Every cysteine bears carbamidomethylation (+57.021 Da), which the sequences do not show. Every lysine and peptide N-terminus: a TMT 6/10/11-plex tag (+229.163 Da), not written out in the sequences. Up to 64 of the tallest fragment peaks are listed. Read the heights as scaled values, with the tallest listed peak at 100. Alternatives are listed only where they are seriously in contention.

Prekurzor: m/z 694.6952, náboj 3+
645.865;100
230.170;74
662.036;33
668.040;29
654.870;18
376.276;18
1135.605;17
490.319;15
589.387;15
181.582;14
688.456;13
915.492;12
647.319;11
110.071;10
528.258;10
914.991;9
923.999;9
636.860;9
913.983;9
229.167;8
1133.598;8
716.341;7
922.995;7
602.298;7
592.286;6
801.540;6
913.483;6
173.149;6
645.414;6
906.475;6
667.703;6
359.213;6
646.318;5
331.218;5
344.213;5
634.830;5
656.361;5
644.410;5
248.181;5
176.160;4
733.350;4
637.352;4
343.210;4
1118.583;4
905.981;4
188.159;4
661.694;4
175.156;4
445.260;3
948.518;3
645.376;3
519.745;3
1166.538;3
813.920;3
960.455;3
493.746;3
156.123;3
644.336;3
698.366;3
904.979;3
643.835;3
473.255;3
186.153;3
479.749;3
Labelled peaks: 376.28 = y1 +K | 490.32 = y2 +N | 589.39 = y3 +V | 688.46 = y4 +V | 801.54 = y5 +I | 359.21 = b1 +E | 473.26 = b2 +N | 602.30 = b3 +E | 716.34 = b4 +N | 493.75 = b6²⁺ +NR | 528.26 = b7-H3PO4²⁺ | 592.29 = b8-H3PO4²⁺ | 698.37 = b10-H3PO4²⁺ | 331.22 = a1 | 445.26 = a2 | 662.04 = precursor-H3PO4³⁺ | 230.17 = whole tag
Proposed peptides:
  ENENNRS(ph)QIVVNK (firm)
Mods: phosphorylation on S7
Calculated mass: 2081.0672 Da
Precursor mass error: -1.7 ppm
Bond coverage: 10 of 12
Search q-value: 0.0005
Protein match: AP2 domain transcription factor, putative (PF3D7_0613800, C6KSY0)
Precursor neutral mass: 2081.064 Da
Stretches of unproven order: N5-R6, S7-Q8

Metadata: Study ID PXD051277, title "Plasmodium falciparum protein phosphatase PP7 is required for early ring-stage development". Sample source (organism): Plasmodium falciparum 3D7. Protease for the digest: trypsin. Mass spectrometer Orbitrap Eclipse, fragmentation HCD.